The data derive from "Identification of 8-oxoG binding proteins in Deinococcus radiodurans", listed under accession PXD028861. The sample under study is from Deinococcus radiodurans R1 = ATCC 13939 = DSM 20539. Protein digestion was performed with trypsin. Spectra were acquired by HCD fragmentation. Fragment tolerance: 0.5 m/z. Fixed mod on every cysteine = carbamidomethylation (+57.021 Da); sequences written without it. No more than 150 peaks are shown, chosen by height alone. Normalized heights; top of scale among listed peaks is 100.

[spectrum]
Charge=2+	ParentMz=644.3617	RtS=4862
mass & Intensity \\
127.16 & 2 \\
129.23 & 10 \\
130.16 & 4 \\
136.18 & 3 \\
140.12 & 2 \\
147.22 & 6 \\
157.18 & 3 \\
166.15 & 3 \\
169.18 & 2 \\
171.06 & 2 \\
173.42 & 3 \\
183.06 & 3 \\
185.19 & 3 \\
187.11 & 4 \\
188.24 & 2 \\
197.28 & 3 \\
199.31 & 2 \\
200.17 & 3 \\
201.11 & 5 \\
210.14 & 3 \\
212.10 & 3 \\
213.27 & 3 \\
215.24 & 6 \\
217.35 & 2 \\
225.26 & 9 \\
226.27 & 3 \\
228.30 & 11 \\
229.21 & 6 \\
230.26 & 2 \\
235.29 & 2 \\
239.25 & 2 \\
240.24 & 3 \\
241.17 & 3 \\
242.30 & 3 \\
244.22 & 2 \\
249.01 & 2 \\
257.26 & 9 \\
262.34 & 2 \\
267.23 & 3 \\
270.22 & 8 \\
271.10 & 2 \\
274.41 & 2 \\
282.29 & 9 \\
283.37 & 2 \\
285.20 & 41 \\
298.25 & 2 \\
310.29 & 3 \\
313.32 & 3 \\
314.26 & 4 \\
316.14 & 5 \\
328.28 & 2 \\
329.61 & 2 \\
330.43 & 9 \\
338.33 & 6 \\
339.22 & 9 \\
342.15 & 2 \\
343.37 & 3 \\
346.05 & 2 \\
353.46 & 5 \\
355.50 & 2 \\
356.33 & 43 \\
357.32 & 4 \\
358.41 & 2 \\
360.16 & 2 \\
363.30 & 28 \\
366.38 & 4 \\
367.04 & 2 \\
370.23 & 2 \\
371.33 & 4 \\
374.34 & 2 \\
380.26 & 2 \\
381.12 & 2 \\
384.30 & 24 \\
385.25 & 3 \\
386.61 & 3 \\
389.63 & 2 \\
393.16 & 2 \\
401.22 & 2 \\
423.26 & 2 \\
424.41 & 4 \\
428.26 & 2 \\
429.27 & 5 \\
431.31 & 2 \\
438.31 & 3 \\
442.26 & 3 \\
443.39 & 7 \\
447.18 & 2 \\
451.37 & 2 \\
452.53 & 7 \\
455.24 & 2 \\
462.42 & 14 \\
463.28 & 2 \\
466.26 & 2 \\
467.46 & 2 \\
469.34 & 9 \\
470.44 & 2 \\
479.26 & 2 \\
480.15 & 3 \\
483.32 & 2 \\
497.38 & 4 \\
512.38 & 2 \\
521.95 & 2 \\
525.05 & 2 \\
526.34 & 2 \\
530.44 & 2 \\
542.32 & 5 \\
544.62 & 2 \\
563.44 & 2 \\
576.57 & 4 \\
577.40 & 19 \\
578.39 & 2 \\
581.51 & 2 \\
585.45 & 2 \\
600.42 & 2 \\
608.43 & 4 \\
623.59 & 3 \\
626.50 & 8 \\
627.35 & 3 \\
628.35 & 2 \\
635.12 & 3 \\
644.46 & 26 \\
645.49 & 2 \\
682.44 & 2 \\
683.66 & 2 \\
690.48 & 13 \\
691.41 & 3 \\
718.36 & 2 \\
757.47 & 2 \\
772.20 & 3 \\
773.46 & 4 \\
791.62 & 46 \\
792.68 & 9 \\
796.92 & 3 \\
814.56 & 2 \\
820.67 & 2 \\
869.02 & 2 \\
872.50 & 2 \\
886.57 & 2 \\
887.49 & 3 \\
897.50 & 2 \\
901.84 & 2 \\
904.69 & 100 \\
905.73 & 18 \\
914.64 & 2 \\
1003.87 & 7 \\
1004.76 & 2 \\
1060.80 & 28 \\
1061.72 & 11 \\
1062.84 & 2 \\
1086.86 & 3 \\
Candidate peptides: {"GGLGVITLDVTDK": "99%"}
Mods: none | Formula: C56H98N14O20 | Calculated mass: 1286.7082 Da | Error: +0.5 ppm | Matched intensity: 52% | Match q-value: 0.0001 | From protein: DNA gyrase subunit A (gyrA, Q9RT53)
Fragment matches:
ion	m/z
y1-H2O	129.23
y1	147.22
b3	228.30
y2-H2O	244.22
a4	257.26
y2	262.34
b4-H2O	267.23
b4	285.20
a5	356.33
y3	363.30
b5-H2O	366.38
b5	384.30
b5 iso1	385.25
y4	462.42
y4 iso1	463.28
b6	497.38
y5	577.40
y5 iso1	578.39
y6	690.48
y6 iso1	691.41
y7	791.62
y7 iso1	792.68
y8	904.69
y8 iso1	905.73
y10	1060.80
y10 iso1	1061.72